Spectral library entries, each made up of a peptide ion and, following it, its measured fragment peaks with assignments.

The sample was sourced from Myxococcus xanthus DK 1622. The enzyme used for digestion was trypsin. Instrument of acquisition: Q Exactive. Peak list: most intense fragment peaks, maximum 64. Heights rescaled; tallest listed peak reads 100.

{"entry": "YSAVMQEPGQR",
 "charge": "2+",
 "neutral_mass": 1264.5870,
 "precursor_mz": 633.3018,
 "data": [[101.072,14,"imm(Q)"],[104.053,7,"imm(M)"],[116.071,8],[129.102,7],[136.076,92,"imm(Y)"],[143.118,29,"internal-AV-28"],[158.092,8,"y1-17"],[169.097,12],[171.113,10,"internal-AV"],[173.128,9],[175.119,78,"y1"],[187.143,46],[201.123,10],[215.138,14],[223.108,30,"a2"],[226.120,9],[229.118,10],[232.112,8,"internal-MQ-28"],[233.092,66,"b2-18"],[240.134,8,"internal-SAV-18"],[251.102,25,"b2"],[258.145,8,"internal-SAV"],[260.106,14,"internal-MQ"],[297.154,8],[304.129,56,"b3-18"],[322.138,49,"b3"],[365.170,9],[393.214,9],[416.177,27],[457.251,99,"y4"],[518.286,10],[586.292,31,"y5"],[697.328,10,"y6-17"],[708.378,34],[714.353,57,"y6"],[834.401,11],[845.391,100,"y7"],[864.505,12],[892.488,12],[944.455,31,"y8"],[988.455,11],[1015.482,33,"y9"],[1102.517,15,"y10"]]}
Reliability: 0.99

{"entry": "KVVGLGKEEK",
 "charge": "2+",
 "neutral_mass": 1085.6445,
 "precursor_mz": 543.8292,
 "data": [[84.046,2,"imm(E-18)"],[84.081,73,"imm(K-17)"],[84.086,3],[86.097,2,"imm(L/I)"],[101.072,7],[101.108,12,"a1"],[110.072,3],[129.102,100,"y1-18"],[130.086,6,"y1-17"],[147.113,8,"y1"],[175.119,7],[183.149,19],[186.124,7],[200.177,2,"a2"],[210.161,3,"b2-18"],[211.144,6,"b2-17"],[228.172,6,"b2"],[258.145,6,"y2-18"],[275.126,2],[276.156,6,"y2"],[309.231,2,"b3-18"],[309.912,2],[327.239,3,"b3"],[535.321,3,"precursor-17^2+"],[584.345,2],[590.316,9,"y5"],[713.386,2],[760.418,23,"y7"],[841.476,2,"y8-18"],[859.484,34,"y8"],[940.562,2,"b9"],[958.553,12,"y9"]]}
Reliability: 0.99

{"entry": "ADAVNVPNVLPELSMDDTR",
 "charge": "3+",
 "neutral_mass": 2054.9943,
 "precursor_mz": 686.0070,
 "data": [[143.118,11],[147.112,9],[157.133,16],[159.092,15],[171.113,13],[173.128,10],[175.119,33,"y1"],[183.149,10],[185.129,10],[185.164,13],[186.124,8],[187.071,13,"b2"],[187.144,85],[197.128,9],[199.107,19],[201.123,10],[211.144,8],[212.103,26],[213.159,8],[214.119,11],[215.139,22],[218.150,8],[227.102,31],[235.107,26],[258.109,21,"b3"],[276.167,47,"y2"],[282.180,10],[311.171,37,"internal-NVP"],[329.181,8],[338.146,16],[340.186,9,"internal-LPE"],[381.249,10],[391.193,9,"y3"],[417.245,11],[424.255,10,"internal-PNVL"],[471.221,10,"b5"],[532.233,11],[548.318,10],[560.312,8],[562.283,33],[570.288,23,"b6"],[587.331,23],[631.339,12],[632.348,12],[661.341,14],[692.398,25],[724.291,27,"y6"],[746.374,15],[747.367,11],[781.389,12,"b8"],[790.428,10],[796.439,14],[820.356,8,"y7-17"],[837.374,19,"y7"],[869.887,10],[880.451,15,"b9"],[893.436,19],[894.441,34],[919.465,12],[932.467,9],[1041.500,10],[1063.472,100,"y9"],[1155.536,15],[1156.533,59]]}
Reliability: 0.99

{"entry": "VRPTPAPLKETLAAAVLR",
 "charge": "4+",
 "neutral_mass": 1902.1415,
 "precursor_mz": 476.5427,
 "data": [[136.076,19],[143.082,19,"internal-AA"],[143.118,17,"internal-AV-28"],[156.113,7],[157.133,10,"internal-LA-28"],[158.093,6,"y1-17"],[171.113,17,"internal-AV"],[171.149,6],[173.128,10],[175.119,68,"y1"],[183.149,18,"internal-PL-28"],[185.128,9,"internal-LA"],[185.165,15],[187.144,7,"internal-TL-28"],[197.129,6,"internal-TL-18"],[199.144,14],[211.144,9,"internal-PL"],[213.645,8],[215.139,9,"internal-TL"],[229.154,23],[239.150,29,"b2-17"],[242.149,7,"internal-AAV"],[256.177,21,"b2"],[262.171,16],[271.177,20,"y2-17"],[276.168,26,"b5^2+"],[279.170,12],[283.144,7],[288.203,58,"y2"],[339.240,7,"internal-PLK"],[387.271,74,"y3"],[390.210,10],[410.253,7],[436.266,19,"b4-18"],[454.277,59,"b4"],[458.308,100,"y4"],[501.312,8],[519.250,11],[529.346,88,"y5"],[536.328,20,"y10^2+"],[536.822,9],[545.325,9,"b10^2+"],[569.327,7,"internal-PLKET"],[579.338,21],[586.842,11,"b11-18^2+"],[594.373,18,"a6"],[595.848,28,"b11^2+"],[600.385,42,"y6"],[622.367,74,"b6"],[636.385,7],[638.397,10],[641.399,10,"y12^2+"],[652.389,9,"b12^2+"],[682.418,10,"internal-PLKETL"],[753.449,9],[795.513,10],[804.512,13,"a8"],[814.522,11,"y8"],[815.515,7],[832.504,35,"b8"],[849.533,23],[943.560,14,"y9"],[960.595,9,"b9"],[1071.656,6,"y10"]]}
Reliability: 0.99